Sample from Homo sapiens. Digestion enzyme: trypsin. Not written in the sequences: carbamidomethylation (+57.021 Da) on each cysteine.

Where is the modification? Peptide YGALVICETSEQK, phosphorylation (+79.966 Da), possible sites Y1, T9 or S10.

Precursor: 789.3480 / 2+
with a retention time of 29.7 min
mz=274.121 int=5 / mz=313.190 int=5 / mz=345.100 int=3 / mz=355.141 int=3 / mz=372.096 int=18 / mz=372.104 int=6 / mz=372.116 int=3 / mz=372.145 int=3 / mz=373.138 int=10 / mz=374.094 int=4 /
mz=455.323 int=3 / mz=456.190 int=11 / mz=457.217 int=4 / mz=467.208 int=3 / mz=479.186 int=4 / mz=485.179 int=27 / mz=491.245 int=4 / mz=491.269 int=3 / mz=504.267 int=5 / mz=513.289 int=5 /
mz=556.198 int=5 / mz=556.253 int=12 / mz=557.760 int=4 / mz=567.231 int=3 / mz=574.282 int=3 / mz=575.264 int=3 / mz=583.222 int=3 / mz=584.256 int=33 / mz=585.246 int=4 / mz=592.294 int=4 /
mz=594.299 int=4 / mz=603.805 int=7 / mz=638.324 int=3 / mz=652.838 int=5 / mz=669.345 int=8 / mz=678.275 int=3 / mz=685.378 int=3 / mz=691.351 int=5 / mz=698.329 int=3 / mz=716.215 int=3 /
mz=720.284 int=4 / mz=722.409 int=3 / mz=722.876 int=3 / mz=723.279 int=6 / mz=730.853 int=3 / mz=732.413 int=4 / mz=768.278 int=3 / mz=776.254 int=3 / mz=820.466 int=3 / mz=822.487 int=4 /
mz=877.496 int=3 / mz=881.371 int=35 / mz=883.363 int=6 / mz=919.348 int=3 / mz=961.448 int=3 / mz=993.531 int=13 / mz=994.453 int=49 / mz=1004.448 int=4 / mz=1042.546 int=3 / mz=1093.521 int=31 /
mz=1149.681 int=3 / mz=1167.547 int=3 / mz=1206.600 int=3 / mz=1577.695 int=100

Judged by y(7)+ at 881.371, y(8)+ at 994.453 and y(9)+ at 1093.521, the fit is to Y1 and not to T9. What is seen for y(7)+ at 881.371, y(8)+ at 994.453 and y(9)+ at 1093.521 fits Y1 and does not fit S10. Y1 bears the modification, and the peptide is Y(+79.97)GALVICETSEQK.

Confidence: secure, 99%
Fragment annotation: y(4)+ (491.245), y(5)+ (592.294), y(7)+ (881.371), y(8)+ (994.453), y(9)+ (1093.521), y(10)+ (1206.600), y(10)++ (603.805), b(3)+ (372.096), b(4)+ (485.179), y(5)-H2O+ (574.282), y(5)-NH3+ (575.264), parent+ (1577.695), int IC (274.121)